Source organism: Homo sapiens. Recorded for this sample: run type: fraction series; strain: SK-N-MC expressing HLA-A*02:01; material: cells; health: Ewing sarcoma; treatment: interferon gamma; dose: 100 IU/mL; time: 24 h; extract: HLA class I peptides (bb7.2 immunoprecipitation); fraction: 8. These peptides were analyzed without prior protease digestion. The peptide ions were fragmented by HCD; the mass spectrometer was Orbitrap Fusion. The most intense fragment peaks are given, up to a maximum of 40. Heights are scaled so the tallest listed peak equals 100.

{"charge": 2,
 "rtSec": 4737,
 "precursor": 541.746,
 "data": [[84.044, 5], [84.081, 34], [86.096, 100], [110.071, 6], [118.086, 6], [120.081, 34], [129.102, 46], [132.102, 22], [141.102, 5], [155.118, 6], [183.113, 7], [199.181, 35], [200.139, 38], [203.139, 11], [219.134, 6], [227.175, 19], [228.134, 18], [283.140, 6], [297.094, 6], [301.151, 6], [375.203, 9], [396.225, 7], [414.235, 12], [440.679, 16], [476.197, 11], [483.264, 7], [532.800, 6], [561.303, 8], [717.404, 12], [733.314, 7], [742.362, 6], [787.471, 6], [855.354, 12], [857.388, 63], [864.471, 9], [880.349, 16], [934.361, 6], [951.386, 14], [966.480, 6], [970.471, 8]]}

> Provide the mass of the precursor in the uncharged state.
Neutral mass = 2 × (m/z − 1.00728) = 1081.477 Da.

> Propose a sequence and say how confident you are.
NLFEDNM(ox)AL
ID confidence: 0.99
Also possible: none close

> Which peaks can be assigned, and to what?
m/z 86.096: imm L/I
m/z 200.139: a2
m/z 120.081: imm F
m/z 132.102: y1
m/z 228.134: b2
m/z 880.349: b7
m/z 951.386: b8
m/z 855.354: y7
m/z 203.139: y2
m/z 375.203: b3
m/z 733.314: b6
m/z 934.361: b8-NH3
m/z 84.044: imm E-H2O

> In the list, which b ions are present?
b2, b3, b6, b7 and b8.

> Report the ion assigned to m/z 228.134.
Identity of m/z 228.134: b2 - the first 2 residues (NL), charge 1+.

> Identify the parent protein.
Protein Niban 1 (NIBAN1, Q9BZQ8), residues 567 to 575.

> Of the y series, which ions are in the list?
y1, y2 and y7.